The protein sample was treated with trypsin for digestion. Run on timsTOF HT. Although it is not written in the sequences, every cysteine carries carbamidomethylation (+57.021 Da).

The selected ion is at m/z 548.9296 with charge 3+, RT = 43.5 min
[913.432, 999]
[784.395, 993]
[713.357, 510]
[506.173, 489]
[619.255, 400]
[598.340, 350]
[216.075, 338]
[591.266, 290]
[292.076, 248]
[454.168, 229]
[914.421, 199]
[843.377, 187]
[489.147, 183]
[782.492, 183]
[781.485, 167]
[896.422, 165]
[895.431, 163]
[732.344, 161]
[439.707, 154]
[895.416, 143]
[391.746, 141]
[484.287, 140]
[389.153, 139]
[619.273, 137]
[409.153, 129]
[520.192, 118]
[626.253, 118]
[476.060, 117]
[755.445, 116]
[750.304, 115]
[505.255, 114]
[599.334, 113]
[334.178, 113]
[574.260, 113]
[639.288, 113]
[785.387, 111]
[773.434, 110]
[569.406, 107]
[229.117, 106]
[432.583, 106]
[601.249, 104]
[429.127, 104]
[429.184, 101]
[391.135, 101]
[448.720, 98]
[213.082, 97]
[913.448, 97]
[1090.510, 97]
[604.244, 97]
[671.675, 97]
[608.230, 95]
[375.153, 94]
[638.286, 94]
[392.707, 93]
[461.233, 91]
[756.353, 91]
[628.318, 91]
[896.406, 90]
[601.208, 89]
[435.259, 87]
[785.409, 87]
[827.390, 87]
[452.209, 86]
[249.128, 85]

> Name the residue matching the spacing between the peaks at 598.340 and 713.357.
Delta = 115.017; match: aspartate (D) (residue mass 115.027).

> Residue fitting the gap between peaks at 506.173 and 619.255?
The difference is 113.082, which corresponds to leucine or isoleucine (L/I), residue mass 113.084.

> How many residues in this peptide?
Number of residues: 14.

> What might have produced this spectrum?
CMVDLLEADNSHLK (99%)

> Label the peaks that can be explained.
484.287 is y4+, 598.340 is y5+, 713.357 is y6+, 784.395 is y7+, 392.707 is y7++, 913.432 is y8+, 292.076 is b2+, 506.173 is b4+, 619.255 is b5+, 732.344 is b6+, 895.431 is y8-H2O+, 896.406 is y8-NH3+, 505.255 is y9-NH3++, 601.249 is b5-H2O+, 843.377 is b7-H2O+, 914.421 is b8-H2O+, 591.266 is a5+, 229.117 is DL internal, 454.168 is DNSH internal

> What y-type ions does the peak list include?
y4, y5, y6, y7 and y8.

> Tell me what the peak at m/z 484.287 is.
The m/z 484.287 peak is y4+, meaning the last 4 residues (SHLK), charge 1+.

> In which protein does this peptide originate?
GDP-L-fucose synthase (NEF87_000166, A0ABY6HKD3), residues 222 to 235.

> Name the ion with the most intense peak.
Peak at m/z 913.432, assigned y8+: the last 8 residues (EADNSHLK), charge 1+.